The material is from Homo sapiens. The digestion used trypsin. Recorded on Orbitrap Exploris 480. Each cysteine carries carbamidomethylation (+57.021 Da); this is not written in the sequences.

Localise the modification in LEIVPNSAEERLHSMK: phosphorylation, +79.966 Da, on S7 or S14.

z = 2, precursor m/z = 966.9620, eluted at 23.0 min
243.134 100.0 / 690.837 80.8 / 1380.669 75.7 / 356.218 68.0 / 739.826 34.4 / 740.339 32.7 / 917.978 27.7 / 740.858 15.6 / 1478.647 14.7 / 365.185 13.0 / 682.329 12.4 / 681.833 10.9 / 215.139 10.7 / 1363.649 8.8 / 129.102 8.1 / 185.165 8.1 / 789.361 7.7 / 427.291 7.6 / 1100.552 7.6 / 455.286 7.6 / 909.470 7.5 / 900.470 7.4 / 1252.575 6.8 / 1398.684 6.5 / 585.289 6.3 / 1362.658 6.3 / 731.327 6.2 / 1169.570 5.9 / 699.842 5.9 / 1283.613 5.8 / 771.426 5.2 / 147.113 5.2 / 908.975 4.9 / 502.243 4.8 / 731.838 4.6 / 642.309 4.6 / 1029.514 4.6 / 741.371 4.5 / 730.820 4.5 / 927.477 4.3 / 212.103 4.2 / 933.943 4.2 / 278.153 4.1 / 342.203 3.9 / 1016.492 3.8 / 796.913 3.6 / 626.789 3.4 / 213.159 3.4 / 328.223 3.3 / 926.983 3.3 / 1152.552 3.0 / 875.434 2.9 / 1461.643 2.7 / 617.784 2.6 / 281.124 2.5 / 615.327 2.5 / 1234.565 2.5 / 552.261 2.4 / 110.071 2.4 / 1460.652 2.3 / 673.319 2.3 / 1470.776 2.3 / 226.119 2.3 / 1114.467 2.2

It is S7, and not S14, that fits y3 at 365.185, y7 at 900.470 and y9 at 1100.552. Site = S7; peptide = LEIVPNS(ph)AEERLHSMK.

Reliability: 99%
Peak assignments: 147.113 is y1 +K, 278.153 is y2 +M, 365.185 is y3 +S, 502.243 is y4 +H, 615.327 is y5 +L, 771.426 is y6 +R, 900.470 is y7 +E, 1029.514 is y8 +E, 1100.552 is y9 +A, 1478.647 is y12 +PNS(ph), 739.826 is y12^2, 789.361 is y13^2 +V, 243.134 is b2 +LE, 356.218 is b3 +I, 455.286 is b4 +V, 129.102 is y1-H2O, 1169.570 is y10-H3PO4, 585.289 is y10-H3PO4^2, 1283.613 is y11-H3PO4, 642.309 is y11-H3PO4^2, 1380.669 is y12-H3PO4, 690.837 is y12-H3PO4^2, 730.820 is y12-H2O^2, 796.913 is y14-H3PO4^2, 1470.776 is b13-H3PO4, 215.139 is a2, 328.223 is a3, 427.291 is a4, 917.978 is prec-H3PO4^2, 185.165 is internal-IV-CO, 212.103 is internal-PN, 213.159 is internal-IV, 342.203 is internal-EIV, 110.071 is H immonium, 731.327 is y12-H2O^2 M+1